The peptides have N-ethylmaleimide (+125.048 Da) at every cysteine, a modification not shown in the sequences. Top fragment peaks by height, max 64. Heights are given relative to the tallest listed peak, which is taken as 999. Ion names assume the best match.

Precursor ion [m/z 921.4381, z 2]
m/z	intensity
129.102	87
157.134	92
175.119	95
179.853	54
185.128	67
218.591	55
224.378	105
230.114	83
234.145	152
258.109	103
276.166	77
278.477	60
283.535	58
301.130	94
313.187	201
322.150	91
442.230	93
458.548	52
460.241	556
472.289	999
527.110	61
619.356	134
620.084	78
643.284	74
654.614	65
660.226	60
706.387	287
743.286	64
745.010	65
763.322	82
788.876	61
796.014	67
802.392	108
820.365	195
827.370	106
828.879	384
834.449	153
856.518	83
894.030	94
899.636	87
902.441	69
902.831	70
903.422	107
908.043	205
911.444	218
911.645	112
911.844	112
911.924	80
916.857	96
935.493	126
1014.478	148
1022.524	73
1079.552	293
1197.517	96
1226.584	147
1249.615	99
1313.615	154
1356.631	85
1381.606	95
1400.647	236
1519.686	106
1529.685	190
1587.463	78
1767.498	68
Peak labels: y1 at 175.119; y2 at 276.166; y4 at 472.289; y5 at 619.356; y6 at 706.387; y7 at 834.449; y8 at 935.493; y9 at 1022.524; y10 at 1079.552; y11 at 1226.584; y12 at 1313.615; y13 at 1400.647; y14 at 1529.685; b2 at 185.128; b3 at 313.187; b4 at 442.230; b7 at 763.322; y12-CH4SO at 1249.615; a2 at 157.134; internal TQ at 230.114; internal QE at 258.109
Leading candidate: AIQESSM(ox)GSTQSFPVTR [very strong]
Modified residues: oxidation on M7
Formula: C76H124N22O29S
Theoretical neutral mass: 1840.8625 Da
Precursor mass error: -0.5 ppm
Explained intensity: 44%
Measured neutral mass: 1840.862 Da
Residues the ladder does not order: A1-I2, P14-V15

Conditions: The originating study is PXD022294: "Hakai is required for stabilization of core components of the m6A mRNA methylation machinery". Organism(s): Drosophila melanogaster. Experimental condition: strain: S2R+; material: cells; genotype: control knockdown (lacZ dsRNA). Digestion of the proteins employed trypsin. Acquisition details: instrument Q Exactive Plus, fragmentation HCD.